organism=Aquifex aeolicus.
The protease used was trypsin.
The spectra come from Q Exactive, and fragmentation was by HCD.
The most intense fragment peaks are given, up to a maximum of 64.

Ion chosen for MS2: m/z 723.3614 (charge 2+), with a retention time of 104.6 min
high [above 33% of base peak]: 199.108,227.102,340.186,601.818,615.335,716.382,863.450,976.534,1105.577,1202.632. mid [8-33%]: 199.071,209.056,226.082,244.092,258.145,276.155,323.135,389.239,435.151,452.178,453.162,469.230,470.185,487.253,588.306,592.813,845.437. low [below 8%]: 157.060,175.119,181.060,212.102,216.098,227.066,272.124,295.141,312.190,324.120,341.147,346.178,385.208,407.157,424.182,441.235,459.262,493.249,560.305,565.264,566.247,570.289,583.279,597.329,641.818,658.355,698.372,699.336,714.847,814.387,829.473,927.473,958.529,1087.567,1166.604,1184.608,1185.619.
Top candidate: ENPELFTPEIEK (0.99)
Chemical formula: C65H100N14O23
Matched intensity: 89%
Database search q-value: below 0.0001
From protein: Ribonucleoside-diphosphate reductase subunit beta (nrdB, O67475)
Neutral mass: 1444.708 Da
Ion assignments:
internal-TP: 199.11
internal-NP: 212.10
a2+: 216.10
b2-H2O+: 226.08
b2-NH3+: 227.07
internal-PE: 227.10
b2+: 244.09
y2-H2O+: 258.15
y2+: 276.16
b3-H2O+: 323.14
b3-NH3+: 324.12
internal-PEL: 340.19
b3+: 341.15
internal-FTP: 346.18
y3+: 389.24
internal-TPEI: 441.24
b4-H2O+: 452.18
b4-NH3+: 453.16
internal-LFTP: 459.26
internal-PEIE: 469.23
b4+: 470.19
internal-PELF: 487.25
b5-H2O+: 565.26
b5-NH3+: 566.25
internal-PELFT: 588.31
y10-H2O++: 592.81
y5-H2O+: 597.33
y10++: 601.82
y5+: 615.34
y6-H2O+: 698.37
precursor-NH3++: 714.85
y6+: 716.38
y7-H2O+: 845.44
y7+: 863.45
y8-H2O+: 958.53
y8+: 976.53
y9-H2O+: 1087.57
y9+: 1105.58
y10-H2O+: 1184.61
y10-H2O+ isotope: 1185.62
y10+: 1202.63